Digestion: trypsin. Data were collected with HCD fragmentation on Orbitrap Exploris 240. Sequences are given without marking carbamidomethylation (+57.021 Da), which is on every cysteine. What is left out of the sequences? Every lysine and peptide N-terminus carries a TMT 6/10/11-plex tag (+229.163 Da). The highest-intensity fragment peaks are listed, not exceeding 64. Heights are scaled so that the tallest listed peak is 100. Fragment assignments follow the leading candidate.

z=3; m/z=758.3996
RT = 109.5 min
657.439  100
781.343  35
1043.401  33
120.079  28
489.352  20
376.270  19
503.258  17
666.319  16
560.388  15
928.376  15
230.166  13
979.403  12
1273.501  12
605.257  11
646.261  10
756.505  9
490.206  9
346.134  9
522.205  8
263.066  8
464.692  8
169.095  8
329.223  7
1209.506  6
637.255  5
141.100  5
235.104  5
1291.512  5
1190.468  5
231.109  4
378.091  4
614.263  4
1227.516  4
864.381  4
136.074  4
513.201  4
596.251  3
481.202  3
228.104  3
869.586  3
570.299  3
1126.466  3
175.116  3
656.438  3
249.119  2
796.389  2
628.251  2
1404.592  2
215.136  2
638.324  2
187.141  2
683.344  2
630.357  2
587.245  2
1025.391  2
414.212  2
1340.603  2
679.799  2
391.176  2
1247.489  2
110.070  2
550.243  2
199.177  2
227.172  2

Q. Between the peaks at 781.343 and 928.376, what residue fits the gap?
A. Gap 147.033: methionine (M) with oxidation, residue mass 147.035.

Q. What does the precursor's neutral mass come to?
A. The m/z less the proton mass (1.00728), all multiplied by 3, is 2272.177 Da.

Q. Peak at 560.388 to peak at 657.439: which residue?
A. Here the gap is 97.051, a match for proline (P) with its residue mass of 97.053.

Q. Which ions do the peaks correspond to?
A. 376.270 y_1 +K | 489.352 y_2 +L | 560.388 y_3 +A | 657.439 y_4 +P | 329.223 y_4 2+ | 756.505 y_5 +V | 869.586 y_6 +L | 503.258 b_3 +GTD | 666.319 b_4 +Y | 781.343 b_5 +D | 928.376 b_6 +M[+15.9949] | 1043.401 b_7 +D | 1190.468 b_8 +F | 1291.512 b_9 +T | 1404.592 b_10 +L | 864.381 b_6-CH4SO | 979.403 b_7-CH4SO | 1025.391 b_7-H2O | 1126.466 b_8-CH4SO | 1227.516 b_9-CH4SO | 1273.501 b_9-H2O | 1340.603 b_10-CH4SO | 638.324 a_4 | 141.100 int PA-CO | 169.095 int PA | 187.141 int TL-CO | 199.177 int LL-CO | 215.136 int TL | 227.172 int LL | 231.109 int FT-H2O | 249.119 int FT | 263.066 int DM[+15.9949] | 378.091 int DM[+15.9949]D | 120.079 immonium F | 136.074 immonium Y | 230.166 tag ion

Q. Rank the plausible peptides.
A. GTDYDM[+15.9949]DFTLLVPALK [0.99]

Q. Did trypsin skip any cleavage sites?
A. No missed cleavages.

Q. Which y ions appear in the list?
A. y1, y2, y3, y4, y5 and y6.